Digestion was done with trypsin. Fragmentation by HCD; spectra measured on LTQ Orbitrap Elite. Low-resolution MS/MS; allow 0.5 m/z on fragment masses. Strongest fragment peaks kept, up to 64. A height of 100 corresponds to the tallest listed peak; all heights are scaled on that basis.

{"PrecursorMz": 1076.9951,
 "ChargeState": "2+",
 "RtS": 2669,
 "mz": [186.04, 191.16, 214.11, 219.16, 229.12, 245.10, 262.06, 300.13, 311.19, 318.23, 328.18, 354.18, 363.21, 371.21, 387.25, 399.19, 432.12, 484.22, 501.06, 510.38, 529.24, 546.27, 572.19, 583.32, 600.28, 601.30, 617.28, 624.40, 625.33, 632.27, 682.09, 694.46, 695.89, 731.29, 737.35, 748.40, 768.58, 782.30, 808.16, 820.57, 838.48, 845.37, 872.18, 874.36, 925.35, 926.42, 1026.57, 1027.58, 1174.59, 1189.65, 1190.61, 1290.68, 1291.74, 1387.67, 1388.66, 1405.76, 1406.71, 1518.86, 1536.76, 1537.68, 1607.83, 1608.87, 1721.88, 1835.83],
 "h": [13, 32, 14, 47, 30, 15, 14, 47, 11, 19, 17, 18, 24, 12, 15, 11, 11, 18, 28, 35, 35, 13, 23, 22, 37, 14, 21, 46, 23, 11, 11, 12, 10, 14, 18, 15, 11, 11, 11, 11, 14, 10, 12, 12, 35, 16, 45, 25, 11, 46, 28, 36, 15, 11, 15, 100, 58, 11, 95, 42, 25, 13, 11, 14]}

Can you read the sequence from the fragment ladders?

The precursor has m/z 1076.9951 and charge 2+, which gives a neutral mass of 2151.976 Da.

y-ion ladder, read starting at the C-terminus, from H2O plus a proton (19.018):
y2 262.06: +243.04 = a gap that may be D + K/Q, or E + N, or G + W, or R + S (this step gives no order)
y3 363.21: +101.15 = T
y4 510.38: +147.17 = F
y5 624.40: +114.02 = N
y6 737.35: +112.95 = L/I
y7 838.48: +101.13 = T
y8 925.35: +86.87 = S
y9 1026.57: +101.22 = T
y10 1189.65: +163.08 = Y
y11 1290.68: +101.03 = T
y12 1405.76: +115.08 = D
y13 1536.76: +131.00 = M
y14 1607.83: +71.07 = A
y15 1721.88: +114.05 = N
y16 1835.83: +113.95 = N
Delta (MH+ - last y): 317.15 = a gap that may be M + W (this step gives no order)

Reading the b ions from the N-terminus, with a proton (1.007) as the start:
b2 219.16: +218.15 = a gap that may be A + F, or A + M(+15.99), or C + D, or M + S (this step gives no order)
b3 318.23: +99.07 = V
b5 546.27: +228.04 = a gap that may be D + L/I, or E + V, or M + P, or N + N (this step gives no order)
b6 617.28: +71.01 = A
b7 748.40: +131.12 = M

Result: <gap 218.15>VNNAMDTYTSTLNFT<gap 243.04>, incomplete where a mass is shown. Each L may be isoleucine.

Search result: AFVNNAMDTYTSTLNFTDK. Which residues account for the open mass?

- AF: calculated 218.106, observed 218.15
- DK: calculated 243.122, observed 243.04
Its calculated mass is 2151.978 Da, and the precursor gives 2151.976.

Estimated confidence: 99%
Assigned peaks:
  1405.76 y12
  1536.76 y13
  1406.71 y12 isotope
  219.16 b2
  300.13 b3-H2O
  1189.65 y10
  624.40 y5
  1026.57 y9
  1537.68 y13 isotope
  600.28 b6-NH3
  1290.68 y11
  510.38 y4
  529.24 b5-NH3
  925.35 y8
  191.16 a2
  1190.61 y10 isotope
  1027.58 y9 isotope
  1607.83 y14
  363.21 y3
  625.33 y5 isotope
  617.28 b6
  318.23 b3
  737.35 y6
  926.42 y8 isotope
  245.10 y2-NH3
  1291.74 y11 isotope
  748.40 b7
  1388.66 y12-NH3 or a13
  262.06 y2
  838.48 y7
  601.30 b6-NH3 isotope
  731.29 b7-NH3
  1835.83 y16
  546.27 b5
  1608.87 y14 isotope
  694.46 y12-H2O²⁺
  1721.88 y15
  820.57 y7-H2O
  1387.67 y12-H2O
  845.37 b8-H2O